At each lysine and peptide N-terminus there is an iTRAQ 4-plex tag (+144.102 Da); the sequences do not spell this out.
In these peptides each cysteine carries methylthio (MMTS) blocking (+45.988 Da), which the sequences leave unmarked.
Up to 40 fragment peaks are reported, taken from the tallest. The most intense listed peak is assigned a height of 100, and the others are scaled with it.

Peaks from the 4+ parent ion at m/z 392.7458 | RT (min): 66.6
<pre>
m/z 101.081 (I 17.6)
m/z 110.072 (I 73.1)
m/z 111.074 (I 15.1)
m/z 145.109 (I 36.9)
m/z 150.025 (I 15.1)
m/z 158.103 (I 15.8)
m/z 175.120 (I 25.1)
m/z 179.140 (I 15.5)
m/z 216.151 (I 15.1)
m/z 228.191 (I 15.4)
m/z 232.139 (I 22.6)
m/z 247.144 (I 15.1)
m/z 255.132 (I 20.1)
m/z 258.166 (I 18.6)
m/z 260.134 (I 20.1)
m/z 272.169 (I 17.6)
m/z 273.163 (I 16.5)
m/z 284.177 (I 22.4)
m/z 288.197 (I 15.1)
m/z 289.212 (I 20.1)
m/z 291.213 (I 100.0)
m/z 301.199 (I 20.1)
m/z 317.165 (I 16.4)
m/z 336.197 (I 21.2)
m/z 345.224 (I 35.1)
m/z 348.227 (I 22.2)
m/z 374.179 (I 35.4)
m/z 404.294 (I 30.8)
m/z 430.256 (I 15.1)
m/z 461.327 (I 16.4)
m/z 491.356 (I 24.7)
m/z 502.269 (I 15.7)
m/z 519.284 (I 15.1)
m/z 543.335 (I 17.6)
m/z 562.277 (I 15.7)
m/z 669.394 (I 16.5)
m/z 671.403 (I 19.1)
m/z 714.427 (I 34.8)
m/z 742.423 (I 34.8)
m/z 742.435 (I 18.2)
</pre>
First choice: RLEQALHTALK
How sure: 98%
Modified residues: only the fixed ones | Formula: C64[13C]6H122N20[15N]2O18 | Calculated mass: 1566.9449 Da | Explained intensity: 37% | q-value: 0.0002
Fragment ions: 291.213 [y1], 110.072 [imm H], 145.109 [intact tag], 404.294 [y2], 336.197 [b4++], 671.403 [b4], 742.435 [b5], 272.169 [b3++], 543.335 [b3], 111.074 [imm H isotope]

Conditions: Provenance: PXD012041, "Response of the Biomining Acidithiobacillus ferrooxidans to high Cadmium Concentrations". Sample: Acidithiobacillus ferrooxidans ATCC 53993. Cells washed, sonicated; proteins precipitated, reduced (TCEP), alkylated (MMTS), trypsin-digested, iTRAQ 4-plex labelled (114 control, 115 adapted 100 mM CdSO4, 116 75 mM CdSO4 shock), pooled; nanoLC C18 250 min gradient, TripleTOF 5600 IDA. Conditions of this sample: strain: ATCC 53993; material: cells; itraq mix: control (114), adapted to 100 mM CdSO4 (115), 60 min shock in 75 mM CdSO4 (116). The proteins were cleaved with trypsin. Mass spectrometer used: TripleTOF 5600.